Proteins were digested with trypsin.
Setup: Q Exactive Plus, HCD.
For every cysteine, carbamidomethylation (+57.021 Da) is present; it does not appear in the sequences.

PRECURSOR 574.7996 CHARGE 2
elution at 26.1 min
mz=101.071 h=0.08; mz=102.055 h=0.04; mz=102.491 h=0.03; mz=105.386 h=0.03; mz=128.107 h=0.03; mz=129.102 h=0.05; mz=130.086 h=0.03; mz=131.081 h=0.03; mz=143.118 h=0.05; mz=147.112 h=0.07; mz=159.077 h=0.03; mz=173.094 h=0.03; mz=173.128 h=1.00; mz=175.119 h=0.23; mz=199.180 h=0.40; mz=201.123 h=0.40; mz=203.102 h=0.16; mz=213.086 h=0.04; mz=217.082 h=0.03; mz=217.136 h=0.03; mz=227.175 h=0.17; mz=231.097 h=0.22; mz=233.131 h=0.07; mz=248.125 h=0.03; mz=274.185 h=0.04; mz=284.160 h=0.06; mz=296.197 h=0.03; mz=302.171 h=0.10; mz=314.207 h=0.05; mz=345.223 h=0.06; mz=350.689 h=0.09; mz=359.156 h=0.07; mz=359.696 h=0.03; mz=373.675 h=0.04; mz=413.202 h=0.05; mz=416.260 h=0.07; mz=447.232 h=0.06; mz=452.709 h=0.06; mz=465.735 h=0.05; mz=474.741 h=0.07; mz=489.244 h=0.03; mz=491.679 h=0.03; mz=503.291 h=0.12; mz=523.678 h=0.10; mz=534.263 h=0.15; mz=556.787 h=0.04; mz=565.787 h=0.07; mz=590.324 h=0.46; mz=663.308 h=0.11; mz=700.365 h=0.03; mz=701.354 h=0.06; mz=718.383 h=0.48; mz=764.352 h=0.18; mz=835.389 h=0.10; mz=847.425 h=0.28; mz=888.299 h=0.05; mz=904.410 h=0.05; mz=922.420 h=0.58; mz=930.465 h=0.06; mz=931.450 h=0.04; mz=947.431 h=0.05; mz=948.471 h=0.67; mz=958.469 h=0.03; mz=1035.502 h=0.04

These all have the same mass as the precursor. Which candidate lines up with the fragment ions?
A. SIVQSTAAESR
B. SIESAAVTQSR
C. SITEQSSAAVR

Chosen: C (SITEQSSAAVR). Looking at matched b and y ions, we get 4 for A, 5 for B and 13 for C.

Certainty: confident, 99%
What each peak is: 101.071 imm. Q; 102.055 imm. E; 131.081 SA-CO internal; 159.077 SA internal; 173.128 a2; 175.119 y1; 201.123 b2; 203.102 TE-CO internal; 213.086 TE-H2O internal; 231.097 TE internal; 274.185 y2; 284.160 b3-H2O; 302.171 b3; 345.223 y3; 350.689 y7-H2O(2+); 359.156 TEQ internal; 359.696 y7(2+); 413.202 b4-H2O; 416.260 y4; 465.735 y9-H2O(2+); 474.741 y9(2+); 503.291 y5; 565.787 precursor-H2O(2+); 590.324 y6; 700.365 y7-H2O; 701.354 y7-NH3; 718.383 y7; 847.425 y8; 930.465 y9-H2O; 931.450 y9-NH3; 948.471 y9